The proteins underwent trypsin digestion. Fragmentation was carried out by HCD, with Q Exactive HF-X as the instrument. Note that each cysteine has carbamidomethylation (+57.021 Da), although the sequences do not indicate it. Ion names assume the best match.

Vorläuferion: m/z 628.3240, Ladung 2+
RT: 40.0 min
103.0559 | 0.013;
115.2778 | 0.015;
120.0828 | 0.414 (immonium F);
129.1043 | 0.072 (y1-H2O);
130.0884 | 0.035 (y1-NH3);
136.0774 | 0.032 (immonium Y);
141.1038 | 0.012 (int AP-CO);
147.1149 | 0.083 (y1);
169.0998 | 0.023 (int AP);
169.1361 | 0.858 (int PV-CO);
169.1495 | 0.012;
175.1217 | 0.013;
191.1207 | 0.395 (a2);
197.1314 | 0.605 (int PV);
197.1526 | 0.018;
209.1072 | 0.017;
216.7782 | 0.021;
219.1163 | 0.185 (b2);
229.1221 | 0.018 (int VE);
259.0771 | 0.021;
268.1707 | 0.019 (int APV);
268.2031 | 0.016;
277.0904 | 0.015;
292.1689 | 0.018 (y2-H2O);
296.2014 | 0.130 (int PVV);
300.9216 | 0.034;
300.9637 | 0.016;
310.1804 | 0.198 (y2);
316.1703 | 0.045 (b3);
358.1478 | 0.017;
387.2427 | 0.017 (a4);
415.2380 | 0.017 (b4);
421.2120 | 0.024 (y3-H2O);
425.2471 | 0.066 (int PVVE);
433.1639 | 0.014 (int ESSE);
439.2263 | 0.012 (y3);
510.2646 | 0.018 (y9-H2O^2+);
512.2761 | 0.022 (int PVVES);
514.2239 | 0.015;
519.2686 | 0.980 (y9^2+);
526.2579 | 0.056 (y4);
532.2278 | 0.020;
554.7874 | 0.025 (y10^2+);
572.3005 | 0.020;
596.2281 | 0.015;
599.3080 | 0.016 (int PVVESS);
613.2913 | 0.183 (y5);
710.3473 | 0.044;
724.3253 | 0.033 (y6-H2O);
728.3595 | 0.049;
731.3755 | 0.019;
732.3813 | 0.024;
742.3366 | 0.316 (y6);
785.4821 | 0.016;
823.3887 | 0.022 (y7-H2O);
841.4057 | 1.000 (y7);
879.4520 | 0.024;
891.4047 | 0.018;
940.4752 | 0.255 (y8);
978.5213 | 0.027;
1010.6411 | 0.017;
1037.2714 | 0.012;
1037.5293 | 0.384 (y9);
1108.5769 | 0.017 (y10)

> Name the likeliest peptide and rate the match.
1) FAPVVESSEYK (prob. 99%)

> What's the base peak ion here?
The ion y7 gives the peak at m/z 841.4057; it corresponds to the last 7 residues (VESSEYK), charge 1+.